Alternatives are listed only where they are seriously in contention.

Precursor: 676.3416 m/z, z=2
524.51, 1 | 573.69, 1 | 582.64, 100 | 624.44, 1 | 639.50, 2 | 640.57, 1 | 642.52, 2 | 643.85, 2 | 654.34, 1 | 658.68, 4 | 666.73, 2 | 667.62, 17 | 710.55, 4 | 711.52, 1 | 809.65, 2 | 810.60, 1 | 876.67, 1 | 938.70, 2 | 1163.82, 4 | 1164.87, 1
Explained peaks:
y4+ 524.51
y10++ 582.64
b6-H2O+ 624.44
y5+ 639.50
b6+ 642.52
parent-H2O++ 667.62
y6+ 710.55
y6+ isotope 711.52
y7+ 809.65
y8+ 938.70
y10+ 1163.82
y10+ isotope 1164.87
Top candidate: STPQEVADYTLK (99%)
PTMs: none; Elemental formula: C59H94N14O22; Monoisotopic mass: 1350.6667 Da; Precursor mass error: +1.4 ppm; Bond coverage: 6 of 11; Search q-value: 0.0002; Protein: Fructose-bisphosphate aldolase (SELMODRAFT_227983, D8RHD1); Residues: 273-284; Organism: Selaginella moellendorffii; Precursor neutral mass: 1350.669 Da; Order taken from the database: S1-T2, P3-Q4, Y9-K12

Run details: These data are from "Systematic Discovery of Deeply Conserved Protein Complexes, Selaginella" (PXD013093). Sample origin: Selaginella moellendorffii. Recorded for this sample: run type: fraction series; material: green tissue; extract: native protein extract, size exclusion chromatography; fraction: SEC fraction 04. Proteins were digested with trypsin. Mass spectrometer: Orbitrap Fusion Lumos. The fragment scans are low resolution (about ±0.5 m/z).